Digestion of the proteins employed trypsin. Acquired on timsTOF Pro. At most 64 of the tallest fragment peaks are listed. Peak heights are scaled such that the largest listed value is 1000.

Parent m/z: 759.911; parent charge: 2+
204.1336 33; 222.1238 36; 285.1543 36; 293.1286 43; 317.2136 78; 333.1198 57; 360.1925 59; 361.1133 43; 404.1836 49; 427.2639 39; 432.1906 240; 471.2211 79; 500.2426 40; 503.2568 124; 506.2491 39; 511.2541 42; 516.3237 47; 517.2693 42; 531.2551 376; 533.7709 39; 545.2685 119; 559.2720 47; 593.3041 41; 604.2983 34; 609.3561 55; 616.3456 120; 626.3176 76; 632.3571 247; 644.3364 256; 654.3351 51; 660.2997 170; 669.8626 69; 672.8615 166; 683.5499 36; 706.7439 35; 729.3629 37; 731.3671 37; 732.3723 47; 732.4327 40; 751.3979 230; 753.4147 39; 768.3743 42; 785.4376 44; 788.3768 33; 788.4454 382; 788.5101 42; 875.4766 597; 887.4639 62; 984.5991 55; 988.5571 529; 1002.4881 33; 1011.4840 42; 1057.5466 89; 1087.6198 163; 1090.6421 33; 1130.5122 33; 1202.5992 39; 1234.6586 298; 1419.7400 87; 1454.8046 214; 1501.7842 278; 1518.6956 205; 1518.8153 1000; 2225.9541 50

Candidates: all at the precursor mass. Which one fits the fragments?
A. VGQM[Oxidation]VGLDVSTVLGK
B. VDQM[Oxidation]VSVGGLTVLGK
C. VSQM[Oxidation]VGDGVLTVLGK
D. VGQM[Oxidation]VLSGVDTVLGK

D; VGQM[Oxidation]VLSGVDTVLGK.

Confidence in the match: 99%
Fragment matches:
204.13 → y(2)
317.21 → y(3)
632.36 → y(6)
788.45 → y(8)
875.48 → y(9)
988.56 → y(10)
1087.62 → y(11)
1234.66 → y(12)
1419.74 → y(14)
285.15 → b(3)
432.19 → b(4)
531.26 → b(5)
644.34 → b(6)
731.37 → b(7)
887.46 → b(9)
1002.49 → b(10)
1202.60 → b(12)
672.86 → y(13)-H2O^2
626.32 → b(6)-H2O
503.26 → a(5)
616.35 → a(6)
751.40 → p-NH3^2
1518.82 → p
333.12 → internal-GQM[Oxidation]
360.19 → internal-M[Oxidation]VL